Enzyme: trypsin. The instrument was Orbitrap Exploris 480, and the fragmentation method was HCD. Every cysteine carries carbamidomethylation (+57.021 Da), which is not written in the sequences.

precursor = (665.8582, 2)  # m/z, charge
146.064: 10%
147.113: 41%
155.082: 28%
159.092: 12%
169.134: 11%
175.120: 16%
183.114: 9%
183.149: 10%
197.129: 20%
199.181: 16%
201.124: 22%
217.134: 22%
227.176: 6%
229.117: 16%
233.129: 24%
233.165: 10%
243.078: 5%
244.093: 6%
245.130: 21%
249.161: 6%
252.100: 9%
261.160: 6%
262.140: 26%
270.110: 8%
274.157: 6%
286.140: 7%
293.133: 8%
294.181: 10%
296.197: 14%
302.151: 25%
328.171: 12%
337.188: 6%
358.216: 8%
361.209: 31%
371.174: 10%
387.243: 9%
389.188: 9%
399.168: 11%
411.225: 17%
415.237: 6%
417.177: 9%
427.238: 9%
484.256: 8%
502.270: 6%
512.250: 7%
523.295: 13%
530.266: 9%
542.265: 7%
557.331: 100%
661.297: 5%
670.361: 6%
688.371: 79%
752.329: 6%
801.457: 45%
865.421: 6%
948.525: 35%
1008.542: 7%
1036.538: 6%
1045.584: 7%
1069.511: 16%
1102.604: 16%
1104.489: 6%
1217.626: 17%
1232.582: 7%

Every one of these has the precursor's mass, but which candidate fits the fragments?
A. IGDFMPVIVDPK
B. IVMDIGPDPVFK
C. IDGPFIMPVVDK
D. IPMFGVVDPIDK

C, namely IDGPFIMPVVDK. Series b and y, matched ions: 6 for A, 3 for B, 14 for C and 3 for D.

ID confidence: confident
Fragment matches: 147.11 -> y1 +K, 262.14 -> y2 +D, 361.21 -> y3 +V, 557.33 -> y5 +PV, 688.37 -> y6 +M, 801.46 -> y7 +I, 948.53 -> y8 +F, 1045.58 -> y9 +P, 523.30 -> y9^2, 1102.60 -> y10 +G, 1217.63 -> y11 +D, 229.12 -> b2 +ID, 286.14 -> b3 +G, 530.27 -> b5 +PF, 670.36 -> y6-H2O, 512.25 -> b5-H2O, 201.12 -> a2, 502.27 -> a5, 155.08 -> internal-GP, 169.13 -> internal-PV-CO, 197.13 -> internal-PV, 217.13 -> internal-PF-CO, 233.17 -> internal-FI-CO, 245.13 -> internal-PF, 261.16 -> internal-FI, 270.11 -> internal-DGP, 296.20 -> internal-PVV, 302.15 -> internal-GPF, 328.17 -> internal-MPV, 358.22 -> internal-PFI, 411.23 -> internal-PVVD, 415.24 -> internal-GPFI, 417.18 -> internal-DGPF, 427.24 -> internal-MPVV